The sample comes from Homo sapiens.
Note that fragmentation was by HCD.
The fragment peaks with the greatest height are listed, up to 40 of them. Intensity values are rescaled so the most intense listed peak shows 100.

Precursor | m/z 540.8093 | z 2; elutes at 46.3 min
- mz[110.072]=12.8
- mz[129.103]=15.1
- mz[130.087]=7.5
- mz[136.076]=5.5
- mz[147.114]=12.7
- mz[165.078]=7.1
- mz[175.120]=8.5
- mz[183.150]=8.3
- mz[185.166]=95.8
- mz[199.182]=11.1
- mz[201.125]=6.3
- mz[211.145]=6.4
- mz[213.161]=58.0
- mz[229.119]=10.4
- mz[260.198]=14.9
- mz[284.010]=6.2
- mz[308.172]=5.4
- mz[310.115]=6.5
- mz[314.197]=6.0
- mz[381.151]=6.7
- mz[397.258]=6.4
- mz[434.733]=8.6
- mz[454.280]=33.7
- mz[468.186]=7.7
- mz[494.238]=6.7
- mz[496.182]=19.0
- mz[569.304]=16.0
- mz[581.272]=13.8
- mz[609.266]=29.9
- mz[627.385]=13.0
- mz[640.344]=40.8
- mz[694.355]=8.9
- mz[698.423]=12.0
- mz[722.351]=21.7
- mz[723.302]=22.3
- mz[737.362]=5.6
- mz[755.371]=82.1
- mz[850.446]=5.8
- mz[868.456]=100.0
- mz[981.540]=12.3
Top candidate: VLLDADGHIK, almost certain
Mods: none | Mass error: +6.0 ppm | Intensity explained: 72% | Backbone bonds with an ion: 9 of 9 | Organism: Homo sapiens | Observed mass: 1079.604 Da | Residues the ladder does not order: none
Fragment ions: {"147.114": "y1", "260.198": "y2", "397.258": "y3", "454.280": "y4", "569.304": "y5", "640.344": "y6", "755.371": "y7", "868.456": "y8", "434.733": "y8++", "981.540": "y9", "213.161": "b2", "129.103": "y1-H2O", "130.087": "y1-NH3", "737.362": "y7-H2O", "850.446": "y8-H2O", "185.166": "a2", "201.125": "LD-CO internal", "229.119": "LD internal", "308.172": "GHI internal", "310.115": "DGH internal", "381.151": "ADGH internal", "110.072": "imm. H"}